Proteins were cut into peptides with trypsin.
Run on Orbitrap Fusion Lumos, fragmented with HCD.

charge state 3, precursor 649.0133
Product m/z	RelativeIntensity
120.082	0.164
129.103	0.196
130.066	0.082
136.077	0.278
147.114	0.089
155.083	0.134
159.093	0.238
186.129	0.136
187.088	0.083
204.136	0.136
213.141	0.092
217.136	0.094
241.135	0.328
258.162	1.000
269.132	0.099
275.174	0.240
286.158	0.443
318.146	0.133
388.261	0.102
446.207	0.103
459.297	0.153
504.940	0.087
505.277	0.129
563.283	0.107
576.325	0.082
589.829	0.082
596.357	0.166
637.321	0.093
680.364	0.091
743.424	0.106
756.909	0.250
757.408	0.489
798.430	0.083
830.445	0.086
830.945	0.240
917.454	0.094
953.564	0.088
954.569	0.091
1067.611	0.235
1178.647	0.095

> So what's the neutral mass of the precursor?
1944.018 Da, from (m/z − 1.00728) × 3.

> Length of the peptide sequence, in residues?
Residue count: 18.

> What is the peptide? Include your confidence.
WVFPGYQGGPLFHAIAGK [confident, 99%]

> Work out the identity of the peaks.
- y1, 147.11
- y2, 204.14
- y3, 275.17
- y4, 388.26
- y5, 459.30
- y6, 596.36
- y7, 743.42
- y9, 953.56
- y11, 1067.61
- y15(2+), 756.91
- y15(3+), 504.94
- y16(2+), 830.45
- b2, 286.16
- y1-18, 129.10
- y12-17, 1178.65
- y12-17(2+), 589.83
- a2, 258.16
- internal PG, 155.08
- internal PGY, 318.15
- internal PGYQ, 446.21
- immonium F, 120.08
- immonium Y, 136.08
- immonium W, 159.09
- y15(3+) M+1, 505.28
- y9 M+1, 954.57